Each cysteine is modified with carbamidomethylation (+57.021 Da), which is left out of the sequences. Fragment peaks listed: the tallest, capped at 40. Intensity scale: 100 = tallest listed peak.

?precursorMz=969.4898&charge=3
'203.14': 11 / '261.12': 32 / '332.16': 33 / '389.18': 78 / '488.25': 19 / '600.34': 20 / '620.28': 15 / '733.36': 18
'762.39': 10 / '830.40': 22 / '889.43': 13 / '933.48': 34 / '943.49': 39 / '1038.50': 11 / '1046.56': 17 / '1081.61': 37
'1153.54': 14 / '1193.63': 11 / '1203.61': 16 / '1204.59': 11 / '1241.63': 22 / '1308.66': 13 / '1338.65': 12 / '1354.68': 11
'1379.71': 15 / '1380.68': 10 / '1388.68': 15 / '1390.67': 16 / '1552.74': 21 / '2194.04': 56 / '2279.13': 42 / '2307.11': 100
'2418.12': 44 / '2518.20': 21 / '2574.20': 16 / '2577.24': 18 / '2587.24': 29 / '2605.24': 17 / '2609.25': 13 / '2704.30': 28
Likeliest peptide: SRNETLELPYWYLCPDRIPNSVAI
Probability: 90%
PTMs: only the fixed ones
Calculated monoisotopic mass: 2905.4433 Da
Precursor error: +1.5 ppm
Explained intensity: 54%
Bonds covered: 11 of 23
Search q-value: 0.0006
Source protein: Arachidonate 5-lipoxygenase b, tandem duplicate 2 isoform X1 (alox5b.2, A0AC58HBK0)
Position in protein: 666-689
Taxon: Danio rerio
Neutral mass: 2905.448 Da
Residues the ladder does not order: S1-E7, P9-Y10, W11-Y12, P15-R17, P19-N20, A23-I24
Assignments: {"y2": 203.14, "y6": 600.34, "y10": 1081.61, "y11": 1241.63, "b7": 830.40, "b8": 943.49, "b10": 1203.61, "b12": 1552.74, "b17": 2194.04, "b18": 2307.11, "b20": 2518.20, "b21": 2605.24, "b22": 2704.30, "b21-H2O": 2587.24, "a18": 2279.13, "a21": 2577.24, "int PY": 261.12}

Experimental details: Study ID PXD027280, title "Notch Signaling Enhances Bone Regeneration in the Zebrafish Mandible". Sample origin: Danio rerio. Sample details: material: regenerating mandible tissue. Cleaved with trypsin. Tandem mass spectra were obtained on Q Exactive HF. The peak lists were processed by MaxQuant, which moves fragments of known charge to their 1+ m/z.